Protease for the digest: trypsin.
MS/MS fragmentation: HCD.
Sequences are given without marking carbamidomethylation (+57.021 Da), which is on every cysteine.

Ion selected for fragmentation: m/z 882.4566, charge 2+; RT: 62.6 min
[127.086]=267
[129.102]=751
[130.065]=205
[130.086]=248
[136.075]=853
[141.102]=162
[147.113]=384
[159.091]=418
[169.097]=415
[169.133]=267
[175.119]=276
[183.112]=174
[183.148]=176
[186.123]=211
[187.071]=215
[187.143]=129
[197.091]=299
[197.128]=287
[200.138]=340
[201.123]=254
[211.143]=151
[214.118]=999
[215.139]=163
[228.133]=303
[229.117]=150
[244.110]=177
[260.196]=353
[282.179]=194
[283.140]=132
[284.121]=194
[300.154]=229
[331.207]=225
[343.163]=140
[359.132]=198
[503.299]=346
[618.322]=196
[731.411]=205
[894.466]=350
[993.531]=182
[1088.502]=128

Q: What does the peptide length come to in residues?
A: 15 residues long.

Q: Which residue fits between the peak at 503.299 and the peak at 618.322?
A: A difference of 115.023 is observed; it matches aspartate (D), residue mass 115.027.

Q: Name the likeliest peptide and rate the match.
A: VNLDSNQVYLDGWLK
ID confidence: 0.90

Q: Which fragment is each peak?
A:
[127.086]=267 [none]
[129.102]=751 [y1-H2O]
[130.065]=205 [none]
[130.086]=248 [y1-NH3]
[136.075]=853 [immonium Y]
[141.102]=162 [none]
[147.113]=384 [y1]
[159.091]=418 [immonium W]
[169.097]=415 [none]
[169.133]=267 [none]
[175.119]=276 [none]
[183.112]=174 [none]
[183.148]=176 [none]
[186.123]=211 [a2]
[187.071]=215 [none]
[187.143]=129 [none]
[197.091]=299 [b2-NH3]
[197.128]=287 [none]
[200.138]=340 [int. NL-CO]
[201.123]=254 [int. LD-CO]
[211.143]=151 [none]
[214.118]=999 [b2]
[215.139]=163 [none]
[228.133]=303 [int. NL]
[229.117]=150 [int. LD]
[244.110]=177 [none]
[260.196]=353 [y2]
[282.179]=194 [none]
[283.140]=132 [none]
[284.121]=194 [none]
[300.154]=229 [none]
[331.207]=225 [none]
[343.163]=140 [int. NLD]
[359.132]=198 [int. DGW]
[503.299]=346 [y4]
[618.322]=196 [y5]
[731.411]=205 [y6]
[894.466]=350 [y7]
[993.531]=182 [y8]
[1088.502]=128 [none]

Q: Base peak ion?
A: m/z 214.118 is assigned as b2, that is, the first 2 residues (VN), charge 1+.

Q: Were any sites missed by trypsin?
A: Count: 0.

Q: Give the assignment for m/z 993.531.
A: The peak at m/z 993.531 is the ion y8, which here means the last 8 residues (VYLDGWLK), charge 1+.

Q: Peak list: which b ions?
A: b2.